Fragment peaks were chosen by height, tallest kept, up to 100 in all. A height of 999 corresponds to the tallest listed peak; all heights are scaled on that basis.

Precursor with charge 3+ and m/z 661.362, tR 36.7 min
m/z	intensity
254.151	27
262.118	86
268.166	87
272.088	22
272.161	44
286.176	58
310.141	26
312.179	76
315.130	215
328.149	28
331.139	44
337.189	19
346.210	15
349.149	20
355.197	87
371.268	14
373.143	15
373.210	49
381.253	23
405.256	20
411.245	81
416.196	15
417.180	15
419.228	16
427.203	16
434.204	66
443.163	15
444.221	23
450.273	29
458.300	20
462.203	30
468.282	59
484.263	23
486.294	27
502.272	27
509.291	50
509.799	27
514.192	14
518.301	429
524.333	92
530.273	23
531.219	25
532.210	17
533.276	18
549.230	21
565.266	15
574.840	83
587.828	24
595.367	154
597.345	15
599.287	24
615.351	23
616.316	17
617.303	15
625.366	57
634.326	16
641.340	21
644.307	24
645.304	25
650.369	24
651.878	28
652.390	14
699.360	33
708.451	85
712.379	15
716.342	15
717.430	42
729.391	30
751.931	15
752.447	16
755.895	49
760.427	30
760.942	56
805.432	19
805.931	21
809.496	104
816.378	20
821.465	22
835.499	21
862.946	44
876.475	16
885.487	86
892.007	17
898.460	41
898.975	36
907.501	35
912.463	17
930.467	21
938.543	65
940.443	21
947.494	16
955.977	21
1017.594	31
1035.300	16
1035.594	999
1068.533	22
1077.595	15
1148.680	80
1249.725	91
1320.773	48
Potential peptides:
1. AENFSLATLPETLALVHR (very strong)
PTMs: none
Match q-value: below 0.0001
Source protein: Peptidase, U32 family (MXAN_5839, Q1D047)
Protein positions: 43-60
Matched peaks: 254.151 int. SLA-H2O, 262.118 int. NF, 268.166 int. LAT-H2O, 272.161 int. SLA, 286.176 int. LAT, 310.141 int. PET-H2O, 312.179 y2, 315.130 b3, 328.149 int. PET, 331.139 int. NFS-H2O, 349.149 int. NFS, 373.210 int. SLAT, 405.256 y7(2+), 411.245 y3, 419.228 int. FSLA, 434.204 a4, 462.203 b4, 509.291 y9-H2O(2+), 518.301 y9(2+), 524.333 y4, 531.219 b5-H2O, 532.210 b5-NH3, 549.230 b5, 574.840 y10(2+), 595.367 y5, 625.366 y11(2+), 644.307 b6-H2O, 651.878 y12-H2O(2+), 708.451 y6, 717.430 y13(2+), 751.931 y14-H2O(2+), 760.942 y14(2+), 809.496 y7, 816.378 b8-H2O, 930.467 b9-NH3, 938.543 y8, 947.494 b9, 1017.594 y9-H2O, 1035.594 y9, 1148.680 y10, 1249.725 y11, 1320.773 y12

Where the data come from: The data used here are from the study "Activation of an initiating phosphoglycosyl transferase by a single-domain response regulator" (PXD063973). Sampled organism(s): Myxococcus xanthus DK 1622. Conditions of this sample: strain: DK1622 background; material: cells. The proteins were cleaved with trypsin. The fragmentation method was HCD, and the measurements were made on Orbitrap Exploris 480.